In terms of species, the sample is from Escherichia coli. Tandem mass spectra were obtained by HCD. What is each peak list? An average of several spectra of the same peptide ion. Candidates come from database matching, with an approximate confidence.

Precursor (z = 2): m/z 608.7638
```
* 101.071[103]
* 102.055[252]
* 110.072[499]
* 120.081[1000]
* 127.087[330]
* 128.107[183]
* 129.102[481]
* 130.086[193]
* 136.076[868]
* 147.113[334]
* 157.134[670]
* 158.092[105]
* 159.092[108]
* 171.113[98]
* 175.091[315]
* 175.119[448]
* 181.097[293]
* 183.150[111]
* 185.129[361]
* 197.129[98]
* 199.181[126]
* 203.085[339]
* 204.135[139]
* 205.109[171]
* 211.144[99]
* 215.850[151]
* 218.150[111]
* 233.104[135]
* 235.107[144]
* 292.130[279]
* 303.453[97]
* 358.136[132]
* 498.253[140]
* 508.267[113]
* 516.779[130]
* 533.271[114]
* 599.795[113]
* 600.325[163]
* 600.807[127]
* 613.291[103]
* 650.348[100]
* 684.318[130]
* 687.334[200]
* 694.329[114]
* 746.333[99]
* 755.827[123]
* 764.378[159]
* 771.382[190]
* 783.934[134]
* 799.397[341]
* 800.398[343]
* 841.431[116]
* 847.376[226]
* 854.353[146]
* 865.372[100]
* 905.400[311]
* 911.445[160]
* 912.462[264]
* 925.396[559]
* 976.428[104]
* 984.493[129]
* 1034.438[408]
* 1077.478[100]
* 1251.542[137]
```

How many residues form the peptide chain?
9 residues long.

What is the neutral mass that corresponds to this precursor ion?
It is 1215.513 Da, since (m/z − 1.00728) × 2 gives that value.

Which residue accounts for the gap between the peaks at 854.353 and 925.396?
The two peaks differ by 71.043; this matches alanine (A), residue mass 71.037.

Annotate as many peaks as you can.
m/z 175.119: y1
m/z 508.267: y3
m/z 694.329: y5
m/z 854.353: y6
m/z 925.396: y7
m/z 292.130: b2
m/z 158.092: y1-NH3
m/z 101.071: Imm-Q
m/z 120.081: Imm-F
m/z 136.076: Imm-Y
m/z 159.092: Imm-W

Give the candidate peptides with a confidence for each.
YQAC[Carbamidomethyl]ADFWR
Chance of being right: 0.99
Could also be: none

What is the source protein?
RecBCD enzyme subunit RecB (recB, P08394), residues 161 to 169.